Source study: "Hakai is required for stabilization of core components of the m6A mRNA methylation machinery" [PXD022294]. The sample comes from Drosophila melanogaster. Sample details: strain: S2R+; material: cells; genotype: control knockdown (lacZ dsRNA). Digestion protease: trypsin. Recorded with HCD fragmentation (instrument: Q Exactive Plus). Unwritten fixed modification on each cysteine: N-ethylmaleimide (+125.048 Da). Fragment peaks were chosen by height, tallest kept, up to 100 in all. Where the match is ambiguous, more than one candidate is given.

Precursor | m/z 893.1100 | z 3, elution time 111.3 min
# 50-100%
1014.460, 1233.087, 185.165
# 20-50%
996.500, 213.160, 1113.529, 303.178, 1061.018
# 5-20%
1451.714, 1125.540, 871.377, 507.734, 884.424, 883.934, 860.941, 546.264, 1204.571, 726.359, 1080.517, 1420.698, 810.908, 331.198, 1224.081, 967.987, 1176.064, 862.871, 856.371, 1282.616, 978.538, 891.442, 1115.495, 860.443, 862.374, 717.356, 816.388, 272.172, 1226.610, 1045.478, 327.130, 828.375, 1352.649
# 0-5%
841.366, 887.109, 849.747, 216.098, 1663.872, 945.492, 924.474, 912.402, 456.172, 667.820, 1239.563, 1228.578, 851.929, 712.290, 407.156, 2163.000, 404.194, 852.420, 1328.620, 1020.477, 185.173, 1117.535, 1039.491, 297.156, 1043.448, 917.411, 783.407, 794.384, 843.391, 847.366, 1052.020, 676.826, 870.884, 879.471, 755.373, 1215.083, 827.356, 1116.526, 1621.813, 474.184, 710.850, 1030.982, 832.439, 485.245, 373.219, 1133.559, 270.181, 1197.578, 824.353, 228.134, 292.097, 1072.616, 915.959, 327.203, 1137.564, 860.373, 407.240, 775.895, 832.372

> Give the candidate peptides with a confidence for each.
IVGGTEEGSQVTVGHIVPGGAADQDQR
Confidence in the match: secure, 99%
Runners-up: n/a

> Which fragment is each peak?
y10 (1014.460), y25²⁺ (1233.087), a2 (185.165), y20²⁺ (996.500), b2 (213.160), y11 (1113.529), y2 (303.178), y21²⁺ (1061.018), b15 (1451.714), y22²⁺ (1125.540), y10²⁺ (507.734), y4 (546.264), y24²⁺ (1204.571), b15²⁺ (726.359), y14 (1420.698), y16²⁺ (810.908), y25-H2O²⁺ (1224.081), y19²⁺ (967.987), y23²⁺ (1176.064), y26²⁺ (1282.616), y17²⁺ (860.443), b15-H2O²⁺ (717.356), y12 (1226.610), precursor-H2O³⁺ (887.109), internal-SQ (216.098), b17 (1663.872), y18²⁺ (924.474), y17-NH3²⁺ (851.929), y9 (917.411), y21-H2O²⁺ (1052.020), y22-H2O²⁺ (1116.526), y14²⁺ (710.850), b17²⁺ (832.439), b3 (270.181), internal-QV (228.134), y18-NH3²⁺ (915.959), b4 (327.203), internal-VGHI (407.240)

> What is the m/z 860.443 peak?
Ion y17²⁺ is the peak at m/z 860.443: the last 17 residues (VTVGHIVPGGAADQDQR), charge 2+.

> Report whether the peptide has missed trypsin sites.
No missed cleavages.